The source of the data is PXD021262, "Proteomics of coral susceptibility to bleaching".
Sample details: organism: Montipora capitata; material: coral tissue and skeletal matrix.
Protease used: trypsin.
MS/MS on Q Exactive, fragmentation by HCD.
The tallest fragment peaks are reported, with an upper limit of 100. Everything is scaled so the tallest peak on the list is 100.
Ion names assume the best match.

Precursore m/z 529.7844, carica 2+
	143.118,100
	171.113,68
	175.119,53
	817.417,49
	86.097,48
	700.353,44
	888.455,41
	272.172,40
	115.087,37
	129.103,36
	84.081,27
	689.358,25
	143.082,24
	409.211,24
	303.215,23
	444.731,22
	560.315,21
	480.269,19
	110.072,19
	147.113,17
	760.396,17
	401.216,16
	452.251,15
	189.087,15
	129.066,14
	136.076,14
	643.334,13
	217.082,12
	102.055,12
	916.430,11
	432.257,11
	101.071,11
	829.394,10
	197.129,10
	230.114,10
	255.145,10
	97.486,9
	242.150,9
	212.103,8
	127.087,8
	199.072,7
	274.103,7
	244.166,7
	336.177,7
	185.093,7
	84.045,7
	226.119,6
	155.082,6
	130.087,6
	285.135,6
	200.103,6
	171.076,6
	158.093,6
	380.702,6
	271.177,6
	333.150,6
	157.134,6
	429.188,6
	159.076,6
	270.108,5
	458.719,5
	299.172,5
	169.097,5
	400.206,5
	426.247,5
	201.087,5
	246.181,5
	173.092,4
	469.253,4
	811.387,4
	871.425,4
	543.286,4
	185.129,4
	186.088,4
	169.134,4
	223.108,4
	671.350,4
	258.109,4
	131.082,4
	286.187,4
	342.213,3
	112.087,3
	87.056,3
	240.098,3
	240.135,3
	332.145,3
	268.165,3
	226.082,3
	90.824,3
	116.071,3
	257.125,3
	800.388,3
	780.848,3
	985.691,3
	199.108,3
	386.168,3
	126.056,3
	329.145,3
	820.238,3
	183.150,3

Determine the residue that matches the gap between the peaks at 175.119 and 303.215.
Delta = 128.096; match: lysine (K) (residue mass 128.095).

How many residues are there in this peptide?
A total of 10 residues.

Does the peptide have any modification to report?
No, there is none to report.

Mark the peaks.
84.045 -> E-H2O immonium, 84.081 -> K-NH3 immonium, 86.097 -> L/I immonium, 101.071 -> Q immonium, 102.055 -> E immonium, 112.087 -> R-NH3 immonium, 129.066 -> internal-AG, 143.118 -> a2, 157.134 -> internal-LA-CO, 158.093 -> y1-NH3, 171.113 -> b2, 173.092 -> internal-AE-CO, 175.119 -> y1, 185.129 -> internal-LA, 200.103 -> internal-AGA, 201.087 -> internal-AE, 230.114 -> internal-EQ-CO, 240.098 -> internal-EQ-H2O, 242.150 -> b3, 258.109 -> internal-EQ, 271.177 -> a4, 286.187 -> y2-NH3, 299.172 -> b4, 303.215 -> y2, 329.145 -> internal-AEQ, 336.177 -> y5-H2O++, 380.702 -> y6++, 386.168 -> internal-GAEQ, 400.206 -> y7-H2O++, 409.211 -> y7++, 432.257 -> y3, 444.731 -> y8++, 543.286 -> y4-NH3, 560.315 -> y4, 671.350 -> y5-H2O, 689.358 -> y5, 760.396 -> y6, 800.388 -> y7-NH3, 817.417 -> y7, 871.425 -> y8-NH3, 888.455 -> y8

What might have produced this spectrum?
GLAGAEQEKR - very high

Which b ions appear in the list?
b2, b3 and b4.